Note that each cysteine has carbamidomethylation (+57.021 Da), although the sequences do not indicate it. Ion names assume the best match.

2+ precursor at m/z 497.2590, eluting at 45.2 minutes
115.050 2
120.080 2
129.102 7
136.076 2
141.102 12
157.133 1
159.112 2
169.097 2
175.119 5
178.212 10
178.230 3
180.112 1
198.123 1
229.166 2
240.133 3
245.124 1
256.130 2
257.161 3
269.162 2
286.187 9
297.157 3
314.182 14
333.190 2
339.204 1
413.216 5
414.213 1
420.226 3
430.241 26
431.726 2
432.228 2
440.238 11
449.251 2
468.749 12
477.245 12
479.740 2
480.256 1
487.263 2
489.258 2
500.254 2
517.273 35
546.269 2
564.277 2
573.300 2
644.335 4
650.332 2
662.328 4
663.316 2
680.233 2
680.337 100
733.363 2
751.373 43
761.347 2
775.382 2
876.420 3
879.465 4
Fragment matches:
  136.076 imm Y
  141.102 int(PA-CO)
  169.097 int(PA)
  175.119 y(1)
  245.124 y(2)-NH3
  256.130 int(SPA)
  286.187 a(2)
  297.157 b(2)-NH3
  314.182 b(2)
  333.190 y(3)
  413.216 y(4)-NH3
  430.241 y(4)
  449.251 a(3)
  477.245 b(3)
  517.273 y(5)
  546.269 b(4)-H2O
  564.277 b(4)
  662.328 y(6)-H2O
  663.316 y(6)-NH3
  680.337 y(6)
  733.363 y(7)-H2O
  751.373 y(7)
Candidates, best first:
#1 K[GG]AYSPASR (prob. 99%)
PTMs: a diglycine remnant of ubiquitin on K1
Formula: C42H68N14O14
Theoretical neutral mass: 992.5039 Da
Cleavages seen: 6 of 7
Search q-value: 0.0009
Species: Homo sapiens
Cleavage: one end was not made by the enzyme
Order not shown by the fragments: A6-S7

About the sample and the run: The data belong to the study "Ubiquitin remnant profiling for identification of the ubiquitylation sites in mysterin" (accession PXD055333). Species sampled: Homo sapiens. Recorded for this sample: strain: HEK293T; material: cells; genotype: mysterin RING finger mutant (H4014N) overexpression; extract: K-ε-GG ubiquitin remnant peptide enrichment. Protease: trypsin. MS2 spectra: HCD, acquired on Orbitrap Fusion Lumos.